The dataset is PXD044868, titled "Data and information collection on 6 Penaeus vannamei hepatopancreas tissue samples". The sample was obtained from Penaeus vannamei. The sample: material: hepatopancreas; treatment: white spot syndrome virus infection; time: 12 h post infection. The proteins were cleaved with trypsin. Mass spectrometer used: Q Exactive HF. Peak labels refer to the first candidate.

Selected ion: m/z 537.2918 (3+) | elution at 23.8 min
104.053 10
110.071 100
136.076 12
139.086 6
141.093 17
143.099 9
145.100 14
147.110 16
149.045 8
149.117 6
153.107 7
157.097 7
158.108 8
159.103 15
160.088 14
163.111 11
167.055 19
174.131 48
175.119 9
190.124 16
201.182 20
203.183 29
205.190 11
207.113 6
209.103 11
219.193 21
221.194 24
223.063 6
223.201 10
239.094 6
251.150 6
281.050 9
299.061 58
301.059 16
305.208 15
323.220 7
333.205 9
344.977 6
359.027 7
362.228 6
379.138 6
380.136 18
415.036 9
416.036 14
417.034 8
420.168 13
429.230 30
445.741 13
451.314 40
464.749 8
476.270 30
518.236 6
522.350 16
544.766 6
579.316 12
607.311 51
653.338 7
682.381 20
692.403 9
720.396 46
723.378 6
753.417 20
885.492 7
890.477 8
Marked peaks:
  451.314 y1
  522.350 y2
  682.381 y3
  753.417 y4
  890.477 y5
  445.741 y5²⁺
  362.228 b1
  476.270 b2
  607.311 b3
  720.396 b4
  429.230 b5²⁺
  464.749 b6²⁺
  544.766 b7²⁺
  579.316 a3
  692.403 a4
  104.053 immonium M
  110.071 immonium H
  305.208 intact tag
Hits:
  [iTRAQ8plex]-GNMIHAC[Carbamidomethyl]AK[iTRAQ8plex] - 90%
PTMs: an iTRAQ 8-plex tag on the N-terminus, carbamidomethylation on C7 and an iTRAQ 8-plex tag on K9 | Molecular formula: C54[13C]14H116N20[15N]2O18S2 | Calculated monoisotopic mass: 1608.8690 Da | Bonds covered: 8 of 8 | Neutral mass: 1608.854 Da | Residues whose order the peaks leave open: none